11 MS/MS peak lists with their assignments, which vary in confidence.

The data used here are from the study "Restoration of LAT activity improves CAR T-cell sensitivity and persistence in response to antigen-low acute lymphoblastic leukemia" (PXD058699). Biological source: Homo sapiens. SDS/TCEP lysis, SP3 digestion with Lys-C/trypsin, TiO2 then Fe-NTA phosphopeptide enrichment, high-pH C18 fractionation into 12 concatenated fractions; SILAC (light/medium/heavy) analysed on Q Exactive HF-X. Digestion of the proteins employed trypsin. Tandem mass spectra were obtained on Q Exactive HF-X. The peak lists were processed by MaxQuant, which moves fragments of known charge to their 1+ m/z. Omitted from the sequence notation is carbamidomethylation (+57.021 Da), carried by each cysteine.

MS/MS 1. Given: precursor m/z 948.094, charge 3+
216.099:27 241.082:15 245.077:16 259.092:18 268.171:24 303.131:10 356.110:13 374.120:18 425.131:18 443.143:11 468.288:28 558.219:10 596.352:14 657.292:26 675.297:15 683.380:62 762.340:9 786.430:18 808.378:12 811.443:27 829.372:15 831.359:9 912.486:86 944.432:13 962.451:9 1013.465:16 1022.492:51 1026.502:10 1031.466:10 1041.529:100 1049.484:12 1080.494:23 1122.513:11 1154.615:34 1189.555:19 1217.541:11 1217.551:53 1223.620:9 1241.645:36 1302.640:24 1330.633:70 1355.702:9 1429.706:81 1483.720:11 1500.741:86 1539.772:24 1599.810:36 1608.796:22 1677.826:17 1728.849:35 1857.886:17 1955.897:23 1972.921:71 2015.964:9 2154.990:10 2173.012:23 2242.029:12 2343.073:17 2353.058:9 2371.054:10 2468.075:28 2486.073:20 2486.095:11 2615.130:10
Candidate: SQSSEGVSSLSSS[Phospho]PSNSLETQSQSLSR[Label:13C(6)] (85%); SQSSEGVSSLSS[Phospho]SPSNSLETQSQSLSR[Label:13C(6)] (5%); SQSSEGVSSLS[Phospho]SSPSNSLETQSQSLSR[Label:13C(6)] (5%)
Cleavages seen: 16 of 26; From protein: Ubiquitin conjugation factor E4 B (UBE4B, O95155); Neutral mass: 2841.260 Da
Fragment matches (first sequence): b(2) (216.10), y(2) (268.17), b(3) (303.13), y(4) (468.29), b(6)-H2O (558.22), y(5) (596.35), b(7)-H2O (657.29), b(7) (675.30), y(6) (683.38), y(7) (811.44), b(9)-H2O (831.36), y(8) (912.49), b(10)-H2O (944.43), b(10) (962.45), b(11)-H2O (1031.47), y(9) (1041.53), b(11) (1049.48), y(10) (1154.62), y(11) (1241.65), y(12) (1355.70), y(14) (1539.77), y(15)-H3PO4 (1608.80)

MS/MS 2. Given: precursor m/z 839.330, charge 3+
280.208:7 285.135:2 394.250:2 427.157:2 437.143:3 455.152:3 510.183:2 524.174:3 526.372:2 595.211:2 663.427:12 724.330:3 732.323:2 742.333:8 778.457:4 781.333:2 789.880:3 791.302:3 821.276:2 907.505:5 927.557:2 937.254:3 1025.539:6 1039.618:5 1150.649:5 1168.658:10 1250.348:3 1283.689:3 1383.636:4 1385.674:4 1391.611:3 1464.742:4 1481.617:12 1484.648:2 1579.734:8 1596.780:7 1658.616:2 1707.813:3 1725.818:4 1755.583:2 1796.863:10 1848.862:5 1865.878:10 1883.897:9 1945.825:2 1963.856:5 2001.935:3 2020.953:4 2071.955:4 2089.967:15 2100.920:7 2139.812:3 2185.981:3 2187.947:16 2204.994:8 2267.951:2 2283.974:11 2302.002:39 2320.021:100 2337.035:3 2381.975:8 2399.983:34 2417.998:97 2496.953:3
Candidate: DDSHS[Phospho]AEDS[Phospho]EDEK[Label:2H(4)]EDHK[Label:2H(4)]NVR[Label:13C(6)] (90%); DDS[Phospho]HSAEDS[Phospho]EDEK[Label:2H(4)]EDHK[Label:2H(4)]NVR[Label:13C(6)] (10%)
Cleavages seen: 11 of 19; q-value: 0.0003; From protein: Nuclear ubiquitous casein and cyclin-dependent kinase substrate 1 (NUCKS1, Q9H1E3); Neutral mass: 2514.968 Da
Fragment matches (first sequence): y(2) (280.21), y(3) (394.25), a(4) (427.16), b(4)-H2O (437.14), b(4) (455.15), b(5)-H3PO4 (524.17), y(4) (526.37), b(6)-H3PO4 (595.21), y(5) (663.43), y(6) (778.46), y(7) (907.51), b(8) (937.25), y(8) (1039.62), y(9)-H2O (1150.65), y(9) (1168.66), b(11)-H3PO4 (1250.35), y(10) (1283.69), y(12) (1579.73), y(13)-H3PO4 (1596.78), y(14)-H3PO4 (1725.82), b(15)-H3PO4 (1755.58), y(15)-H3PO4 (1796.86), y(16)-H3PO4 (1963.86), y(17)-H3PO4 (2100.92), y(18)-H3PO4 (2187.95)

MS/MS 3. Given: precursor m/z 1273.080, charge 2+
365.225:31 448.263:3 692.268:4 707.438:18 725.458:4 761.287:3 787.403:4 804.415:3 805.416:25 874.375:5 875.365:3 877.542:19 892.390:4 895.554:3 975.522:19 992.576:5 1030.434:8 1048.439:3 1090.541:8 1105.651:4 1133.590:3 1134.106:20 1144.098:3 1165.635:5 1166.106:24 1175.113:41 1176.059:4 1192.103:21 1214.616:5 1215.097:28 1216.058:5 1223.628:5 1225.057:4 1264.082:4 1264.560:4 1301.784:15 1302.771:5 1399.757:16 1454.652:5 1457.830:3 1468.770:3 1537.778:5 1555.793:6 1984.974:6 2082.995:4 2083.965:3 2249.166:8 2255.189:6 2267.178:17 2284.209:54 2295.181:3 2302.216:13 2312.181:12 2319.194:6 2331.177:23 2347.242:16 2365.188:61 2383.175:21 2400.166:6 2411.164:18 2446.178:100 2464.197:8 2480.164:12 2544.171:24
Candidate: AGM[Oxidation]SSNQSISS[Phospho]PVLDAVPR[Label:13C(6)]T[Phospho]PSR[Label:13C(6)] (85%); none of these (15%)
Cleavages seen: 7 of 22; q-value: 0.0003; From protein: Serine/arginine repetitive matrix protein 2 (SRRM2, Q9UQ35); Neutral mass: 2544.145 Da
Fragment matches: y(3) (365.23), y(4)-H3PO4 (448.26), b(7) (692.27), y(6)-H3PO4 (707.44), b(8)-H2O (761.29), y(6)-H2O (787.40), y(6) (805.42), b(9)-H2O (874.38), b(9)-NH3 (875.37), y(8)-H3PO4 (877.54), b(9) (892.39), y(8) (975.52), y(9)-H3PO4 (992.58), b(11)-H3PO4 (1048.44), y(9) (1090.54), y(10)-H3PO4 (1105.65), parent-H2O++ (1264.08), y(12)-H3PO4 (1301.78), y(12) (1399.76), y(13)-H3PO4 (1468.77)

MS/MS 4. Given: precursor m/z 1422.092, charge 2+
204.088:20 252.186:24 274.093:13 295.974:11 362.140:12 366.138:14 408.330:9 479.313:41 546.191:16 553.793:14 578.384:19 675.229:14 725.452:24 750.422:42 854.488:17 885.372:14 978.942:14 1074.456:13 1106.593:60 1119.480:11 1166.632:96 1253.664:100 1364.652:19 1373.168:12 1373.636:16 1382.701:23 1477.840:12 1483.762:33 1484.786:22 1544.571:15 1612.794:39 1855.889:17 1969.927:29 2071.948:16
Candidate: DVM[Oxidation]S[Phospho]DETNNEETESPSQEFVNITK[Label:2H(4)] (95%)
Cleavages seen: 13 of 23; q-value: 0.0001; From protein: Microtubule-associated protein 1B (MAP1B, P46821); Neutral mass: 2842.169 Da
Fragment matches: y(2) (252.19), b(3) (362.14), y(4) (479.31), b(5)-H3PO4 (546.19), y(5) (578.38), b(6)-H3PO4 (675.23), y(6) (725.45), y(7) (854.49), y(10) (1166.63), y(11) (1253.66), y(12) (1382.70), y(13) (1483.76), y(14) (1612.79), y(16) (1855.89), y(17) (1969.93)

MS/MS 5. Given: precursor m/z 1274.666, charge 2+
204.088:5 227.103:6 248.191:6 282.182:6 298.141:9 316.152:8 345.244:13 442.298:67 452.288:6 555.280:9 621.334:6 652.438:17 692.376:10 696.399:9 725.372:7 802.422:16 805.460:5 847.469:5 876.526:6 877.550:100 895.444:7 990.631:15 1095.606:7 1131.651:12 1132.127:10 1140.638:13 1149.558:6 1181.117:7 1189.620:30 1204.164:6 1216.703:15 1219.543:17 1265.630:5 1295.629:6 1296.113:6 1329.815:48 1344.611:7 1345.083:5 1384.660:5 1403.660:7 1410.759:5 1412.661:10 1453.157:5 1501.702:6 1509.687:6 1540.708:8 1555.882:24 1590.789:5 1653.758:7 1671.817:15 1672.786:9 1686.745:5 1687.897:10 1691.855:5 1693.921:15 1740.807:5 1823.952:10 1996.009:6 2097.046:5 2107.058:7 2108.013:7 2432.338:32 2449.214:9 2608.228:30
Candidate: GIPLATGDTS[Phospho]PEPELLPGAPLPPPK[Label:2H(4)] (80%); GIPLATGDT[Phospho]SPEPELLPGAPLPPPK[Label:2H(4)] (15%)
From protein: Eukaryotic translation initiation factor 3 subunit G (EIF3G, O75821); Neutral mass: 2547.317 Da
Fragment matches (first sequence): internal PE (227.10), y(2) (248.19), internal PLA (282.18), y(3) (345.24), y(4) (442.30), b(5) (452.29), internal PLATGD (555.28), y(6) (652.44), y(9) (877.55), b(10)-H3PO4 (895.44), y(10) (990.63), y(23)-H3PO4++ (1140.64), y(23)-NH3++ (1181.12), y(23)++ (1189.62), b(12) (1219.54), y(13) (1329.82), b(15)-H2O (1540.71), b(16)-H2O (1653.76), b(16) (1671.82), y(17) (1823.95), y(19) (1996.01), y(20) (2097.05), b(21) (2107.06)

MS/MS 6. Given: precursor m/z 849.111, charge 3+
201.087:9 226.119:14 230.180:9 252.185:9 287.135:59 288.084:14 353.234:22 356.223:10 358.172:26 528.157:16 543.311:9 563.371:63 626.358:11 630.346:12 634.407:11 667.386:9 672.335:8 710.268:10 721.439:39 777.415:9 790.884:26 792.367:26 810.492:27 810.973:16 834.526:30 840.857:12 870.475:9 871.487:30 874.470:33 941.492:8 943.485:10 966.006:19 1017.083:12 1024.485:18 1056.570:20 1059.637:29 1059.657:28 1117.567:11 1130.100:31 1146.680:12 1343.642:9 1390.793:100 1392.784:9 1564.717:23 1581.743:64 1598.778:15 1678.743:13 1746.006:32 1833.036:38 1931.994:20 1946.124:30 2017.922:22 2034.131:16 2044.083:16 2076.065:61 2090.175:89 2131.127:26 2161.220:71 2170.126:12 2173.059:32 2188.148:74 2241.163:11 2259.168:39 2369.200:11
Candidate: TGQAGSLSGS[Phospho]PK[Label:2H(4)]PFSPQLSAPITTK[Label:2H(4)] (90%); TGQAGSLS[Phospho]GSPK[Label:2H(4)]PFSPQLSAPITTK[Label:2H(4)] (5%)
Cleavages seen: 16 of 24; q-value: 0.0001; From protein: MYND-type zinc finger-containing chromatin reader ZMYND8 (ZMYND8, Q9ULU4); Neutral mass: 2544.311 Da
Fragment matches (first sequence): internal PQ (226.12), internal PK[Label:2H(4)] (230.18), y(2) (252.19), b(3) (287.14), y(3) (353.23), b(4) (358.17), y(5) (563.37), y(6) (634.41), y(7) (721.44), b(16)++ (792.37), y(15)++ (810.49), y(8) (834.53), y(18)++ (966.01), y(20)-H3PO4++ (1017.08), y(10) (1059.64), y(22)++ (1130.10), y(11) (1146.68), y(13) (1390.79), y(17)-H3PO4 (1746.01), y(18)-H3PO4 (1833.04), y(19)-H3PO4 (1946.12), y(19) (2044.08), y(21)-H3PO4 (2090.18), y(20) (2131.13), y(22)-H3PO4 (2161.22), y(21)-H2O (2170.13), y(21) (2188.15), y(22)-H2O (2241.16), y(22) (2259.17), y(23)-H2O (2369.20)

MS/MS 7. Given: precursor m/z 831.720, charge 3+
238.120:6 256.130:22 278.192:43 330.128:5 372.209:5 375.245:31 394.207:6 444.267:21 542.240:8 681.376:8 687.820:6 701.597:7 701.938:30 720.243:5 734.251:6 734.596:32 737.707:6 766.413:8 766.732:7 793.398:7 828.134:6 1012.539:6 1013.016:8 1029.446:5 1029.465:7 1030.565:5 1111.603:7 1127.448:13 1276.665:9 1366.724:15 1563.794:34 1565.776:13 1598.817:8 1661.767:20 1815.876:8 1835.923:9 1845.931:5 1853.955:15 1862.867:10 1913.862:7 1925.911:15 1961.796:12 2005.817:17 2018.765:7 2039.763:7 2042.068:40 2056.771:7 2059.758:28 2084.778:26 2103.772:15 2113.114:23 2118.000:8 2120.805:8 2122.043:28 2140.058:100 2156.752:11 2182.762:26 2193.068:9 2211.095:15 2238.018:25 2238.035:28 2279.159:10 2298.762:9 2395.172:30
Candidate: SPAPVQSPR[Label:13C(6)]PQSQPPHSS[Phospho]PS[Phospho]PR[Label:13C(6)] (70%); SPAPVQSPR[Label:13C(6)]PQSQPPHS[Phospho]SPS[Phospho]PR[Label:13C(6)] (10%); none of these (20%)
From protein: CREB-binding protein (CREBBP, Q92793); Neutral mass: 2492.138 Da
Fragment matches (first sequence): b(3)-H2O (238.12), b(3) (256.13), y(2) (278.19), y(4)-H3PO4 (444.27), y(4) (542.24), y(9)-H3PO4 (1029.47), y(9) (1127.45), b(13) (1366.72), y(16)-H3PO4 (1815.88), b(18)-H3PO4 (1853.96), y(16) (1913.86), b(20)-H3PO4 (2118.00), y(19)-H3PO4 (2140.06), y(20)-H3PO4 (2211.10), y(19) (2238.02)

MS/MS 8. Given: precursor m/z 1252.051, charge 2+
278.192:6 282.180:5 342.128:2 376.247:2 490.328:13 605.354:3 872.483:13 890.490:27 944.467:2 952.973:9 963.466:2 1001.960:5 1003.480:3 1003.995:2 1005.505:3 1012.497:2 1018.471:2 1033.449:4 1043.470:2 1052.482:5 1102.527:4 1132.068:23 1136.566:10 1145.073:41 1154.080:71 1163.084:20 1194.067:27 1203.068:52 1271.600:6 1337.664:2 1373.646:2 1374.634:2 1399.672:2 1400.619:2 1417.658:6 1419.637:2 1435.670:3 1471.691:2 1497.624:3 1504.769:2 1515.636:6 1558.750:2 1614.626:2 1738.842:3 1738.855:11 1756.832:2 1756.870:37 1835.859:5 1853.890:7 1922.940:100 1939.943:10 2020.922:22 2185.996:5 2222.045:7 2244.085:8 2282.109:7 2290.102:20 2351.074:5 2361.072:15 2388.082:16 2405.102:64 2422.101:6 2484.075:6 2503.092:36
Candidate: LSTT[Phospho]PS[Phospho]PTSSLHEDGVEDFR[Label:13C(6)]R[Label:13C(6)] (70%); LS[Phospho]TTPS[Phospho]PTSSLHEDGVEDFR[Label:13C(6)]R[Label:13C(6)] (10%); none of these (20%)
Neutral mass: 2502.087 Da
Fragment matches (first sequence): y(3) (490.33), y(4) (605.35), y(7)-H2O (872.48), y(7) (890.49), y(17)-H2O++ (1001.96), y(8) (1005.51), y(18)-H3PO4++ (1052.48), parent-H3PO4++ (1203.07), y(10) (1271.60), b(13)-H3PO4 (1400.62), b(14)-H3PO4 (1515.64), y(13) (1558.75), y(15)-H2O (1738.86), y(15) (1756.87), y(17)-H3PO4 (1922.94), y(17) (2020.92), parent (2503.09)

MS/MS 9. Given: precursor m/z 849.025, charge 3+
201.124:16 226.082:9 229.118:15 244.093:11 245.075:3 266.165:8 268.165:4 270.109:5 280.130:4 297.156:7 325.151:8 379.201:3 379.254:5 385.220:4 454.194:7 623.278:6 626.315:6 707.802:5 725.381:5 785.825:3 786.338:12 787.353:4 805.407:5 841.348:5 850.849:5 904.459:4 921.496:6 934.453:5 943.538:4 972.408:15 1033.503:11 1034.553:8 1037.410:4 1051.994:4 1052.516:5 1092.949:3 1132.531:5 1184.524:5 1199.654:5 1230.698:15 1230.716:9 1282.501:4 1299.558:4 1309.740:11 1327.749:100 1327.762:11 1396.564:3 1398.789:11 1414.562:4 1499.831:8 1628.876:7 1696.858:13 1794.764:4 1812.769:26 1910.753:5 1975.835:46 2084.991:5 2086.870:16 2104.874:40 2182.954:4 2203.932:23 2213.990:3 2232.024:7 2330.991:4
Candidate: VEEDLK[Label:2H(4)]ADEPS[Phospho]SEES[Phospho]DLEIDK[Label:2H(4)] (40%); VEEDLK[Label:2H(4)]ADEPSS[Phospho]EES[Phospho]DLEIDK[Label:2H(4)] (35%); VEEDLK[Label:2H(4)]ADEPS[Phospho]S[Phospho]EESDLEIDK[Label:2H(4)] (15%)
Neutral mass: 2544.053 Da
Fragment matches (first sequence): a(2) (201.12), b(2) (229.12), y(2) (266.17), y(3) (379.25), y(12)-H3PO4++ (707.80), b(8) (904.46), y(8)-H3PO4 (934.45), b(9) (1033.50)

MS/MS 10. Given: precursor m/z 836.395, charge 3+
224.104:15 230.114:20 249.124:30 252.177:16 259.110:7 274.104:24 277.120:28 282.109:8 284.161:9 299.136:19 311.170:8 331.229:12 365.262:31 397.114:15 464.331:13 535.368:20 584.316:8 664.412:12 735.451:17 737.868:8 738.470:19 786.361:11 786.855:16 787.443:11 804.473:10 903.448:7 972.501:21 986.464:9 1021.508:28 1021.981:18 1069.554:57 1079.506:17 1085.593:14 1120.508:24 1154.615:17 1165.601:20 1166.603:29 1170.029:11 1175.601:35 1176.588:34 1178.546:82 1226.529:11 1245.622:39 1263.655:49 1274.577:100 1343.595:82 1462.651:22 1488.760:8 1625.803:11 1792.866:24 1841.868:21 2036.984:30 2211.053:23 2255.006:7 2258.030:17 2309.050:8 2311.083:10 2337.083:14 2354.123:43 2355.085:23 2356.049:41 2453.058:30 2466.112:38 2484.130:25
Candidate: IPM[Oxidation]TPTSSFVS[Phospho]PPPPTASPHSNR[Label:13C(6)] (35%); IPM[Oxidation]T[Phospho]PTSSFVSPPPPTASPHSNR[Label:13C(6)] (15%); none of these (50%)
Neutral mass: 2506.163 Da
Fragment matches (first sequence): y(9) (972.50), y(10) (1069.55), y(11) (1166.60), b(11)-H2O (1226.53), y(12)-H2O (1245.62), y(12) (1263.66), b(22)-H2O (2309.05)

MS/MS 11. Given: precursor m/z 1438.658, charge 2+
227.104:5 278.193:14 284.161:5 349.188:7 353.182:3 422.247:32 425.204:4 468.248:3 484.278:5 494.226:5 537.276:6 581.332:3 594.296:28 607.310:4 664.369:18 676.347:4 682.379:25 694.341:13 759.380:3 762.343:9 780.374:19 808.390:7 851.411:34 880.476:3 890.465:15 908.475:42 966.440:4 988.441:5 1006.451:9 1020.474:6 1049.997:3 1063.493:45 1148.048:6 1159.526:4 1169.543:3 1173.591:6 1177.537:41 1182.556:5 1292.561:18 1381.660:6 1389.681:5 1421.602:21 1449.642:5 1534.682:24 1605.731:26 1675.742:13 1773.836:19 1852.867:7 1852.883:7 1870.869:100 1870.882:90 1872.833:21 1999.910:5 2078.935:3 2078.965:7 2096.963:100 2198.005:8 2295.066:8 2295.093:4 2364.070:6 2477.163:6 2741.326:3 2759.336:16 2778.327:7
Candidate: ITSIS[Phospho]PTPEPPAALEDNPDAWGDGSPR[Label:13C(6)] (95%)
Cleavages seen: 18 of 26; From protein: Nuclear factor of activated T-cells, cytoplasmic 4 (NFATC4, Q14934); Neutral mass: 2875.301 Da
Fragment matches: internal PE (227.10), y(2) (278.19), b(3)-H2O (284.16), y(4) (422.25), internal PTPE (425.20), b(5)-H3PO4 (484.28), y(5) (537.28), b(6)-H3PO4 (581.33), y(6) (594.30), b(7)-H3PO4 (682.38), b(7)-H2O (762.34), y(7) (780.37), y(8) (851.41), b(9)-H3PO4 (908.48), y(9) (966.44), b(9)-H2O (988.44), b(9) (1006.45), y(10) (1063.49), y(22)++ (1148.05), y(11)-H2O (1159.53), y(11) (1177.54), b(11)-H2O (1182.56), y(12) (1292.56), parent-H3PO4++ (1389.68), y(13) (1421.60), y(14) (1534.68), y(15) (1605.73), y(17) (1773.84), y(18)-H2O (1852.87), y(18) (1870.87), y(19) (1999.91), b(20)-H2O (2078.94), y(20)-H2O (2078.97), b(20) (2096.96), y(21) (2198.01), y(22) (2295.07), y(23)-H3PO4 (2364.07), y(24)-H3PO4 (2477.16)